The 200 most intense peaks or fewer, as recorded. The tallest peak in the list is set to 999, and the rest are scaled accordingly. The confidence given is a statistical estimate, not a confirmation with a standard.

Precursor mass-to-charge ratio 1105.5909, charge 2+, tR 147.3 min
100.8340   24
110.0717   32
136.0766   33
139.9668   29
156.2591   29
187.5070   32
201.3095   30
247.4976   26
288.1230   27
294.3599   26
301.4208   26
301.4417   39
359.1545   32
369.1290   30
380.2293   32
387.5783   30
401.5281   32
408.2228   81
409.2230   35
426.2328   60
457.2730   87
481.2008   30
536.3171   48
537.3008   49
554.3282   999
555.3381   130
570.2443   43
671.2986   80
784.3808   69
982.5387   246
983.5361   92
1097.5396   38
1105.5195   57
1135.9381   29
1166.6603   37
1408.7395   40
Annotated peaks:
y4	457.2730
y5 +P	554.3282
y9	982.5387
y11 +AI	1166.6603
b3 +GTE	288.1230
b4 +A	359.1545
y5-17	537.3008
b7-18	570.2443
b8-18	671.2986
b9-18	784.3808
b12-18	1097.5396
internal PPNV	408.2228
internal PPNV 13C	409.2230
y9 13C	983.5361
Proposed peptide: GTEATGATILEAIPMSIPPNVK
Estimated confidence: 0.90
Modifications: none; Formula: C97H164N24O32S; Explained intensity: 69%; Cleavages seen: 6 of 21; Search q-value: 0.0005; Protein: Alpha-1-antitrypsin (SERPINA1, P50447); Residues: 371-392; Organism: Sus scrofa

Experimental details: Sampled organism(s): Sus scrofa domesticus. Enzymatic digestion was performed using trypsin. Fragmentation: HCD; instrument: Q Exactive HF.